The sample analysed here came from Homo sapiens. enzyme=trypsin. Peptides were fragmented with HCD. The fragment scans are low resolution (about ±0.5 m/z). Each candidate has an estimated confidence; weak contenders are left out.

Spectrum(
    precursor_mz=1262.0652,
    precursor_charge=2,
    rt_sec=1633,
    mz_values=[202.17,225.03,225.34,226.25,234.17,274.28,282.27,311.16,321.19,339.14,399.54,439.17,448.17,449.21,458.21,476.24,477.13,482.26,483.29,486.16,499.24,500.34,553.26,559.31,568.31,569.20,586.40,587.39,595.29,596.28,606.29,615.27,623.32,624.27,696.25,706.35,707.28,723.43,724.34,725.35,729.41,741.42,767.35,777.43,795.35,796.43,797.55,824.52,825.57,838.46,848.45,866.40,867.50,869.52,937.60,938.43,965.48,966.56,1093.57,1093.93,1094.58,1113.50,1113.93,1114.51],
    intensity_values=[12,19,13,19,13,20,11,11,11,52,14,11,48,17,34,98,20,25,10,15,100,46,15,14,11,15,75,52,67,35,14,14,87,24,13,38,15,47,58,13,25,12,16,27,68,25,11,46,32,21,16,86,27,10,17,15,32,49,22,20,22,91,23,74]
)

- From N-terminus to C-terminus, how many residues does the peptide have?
  Its length is 23 residues.

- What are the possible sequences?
  1) HSGGHFTAAVQAMDC[Carbamidomethyl]ETHSPQVR 99%

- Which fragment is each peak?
  225.03 b2, 274.28 y2, 282.27 b3, 311.16 a4, 321.19 b4-H2O, 339.14 b4, 458.21 b5-H2O, 476.24 b5, 477.13 b5 M+1, 482.26 y4-NH3, 483.29 y4-NH3 M+1, 499.24 y4, 568.31 y5-H2O, 586.40 y5, 595.29 a6, 623.32 b6, 624.27 b6 M+1, 696.25 a7, 723.43 y6, 724.34 b7, 725.35 b7 M+1, 767.35 a8, 777.43 b8-H2O, 795.35 b8, 796.43 b8 M+1, 824.52 y7, 838.46 a9, 848.45 b9-H2O, 866.40 b9, 867.50 b9 M+1, 965.48 b10, 1093.57 b11, 1113.50 y9

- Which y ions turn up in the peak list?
  y2, y4, y5, y6, y7 and y9.

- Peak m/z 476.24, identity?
  mz=476.24; ion=b5; description=the first 5 residues (HSGGH), charge 1+